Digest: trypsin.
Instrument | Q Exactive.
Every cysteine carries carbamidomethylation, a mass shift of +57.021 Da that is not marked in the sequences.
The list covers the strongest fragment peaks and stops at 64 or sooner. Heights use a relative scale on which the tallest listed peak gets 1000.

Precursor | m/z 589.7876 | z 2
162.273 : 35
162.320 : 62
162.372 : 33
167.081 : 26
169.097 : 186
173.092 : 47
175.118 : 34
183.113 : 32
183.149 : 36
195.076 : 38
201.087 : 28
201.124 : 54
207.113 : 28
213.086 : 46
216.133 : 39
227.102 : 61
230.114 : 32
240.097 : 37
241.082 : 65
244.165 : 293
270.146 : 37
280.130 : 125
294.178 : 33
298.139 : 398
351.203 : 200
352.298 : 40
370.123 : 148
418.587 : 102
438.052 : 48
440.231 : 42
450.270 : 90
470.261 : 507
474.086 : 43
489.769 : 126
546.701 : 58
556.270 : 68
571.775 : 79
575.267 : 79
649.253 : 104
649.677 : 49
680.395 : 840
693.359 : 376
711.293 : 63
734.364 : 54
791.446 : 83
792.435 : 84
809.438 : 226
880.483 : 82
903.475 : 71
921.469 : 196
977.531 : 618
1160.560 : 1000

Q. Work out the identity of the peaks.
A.
294.178,y2 +FK
351.203,y3 +G
450.270,y4 +V
693.359,y6 +NE
792.435,y7 +V
921.469,y8 +E
240.097,b2-H2O
241.082,b2-NH3
370.123,b3-NH3
711.293,b6-H2O
230.114,a2

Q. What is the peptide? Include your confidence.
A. QEEVNEVGFK [near certain]

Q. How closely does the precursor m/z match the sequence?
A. Expected m/z 589.7880; deviation -0.7 ppm.

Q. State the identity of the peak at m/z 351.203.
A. m/z 351.203 is identified as y3, representing the last 3 residues (GFK), charge 1+.

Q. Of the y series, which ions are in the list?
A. y2, y3, y4, y6, y7 and y8.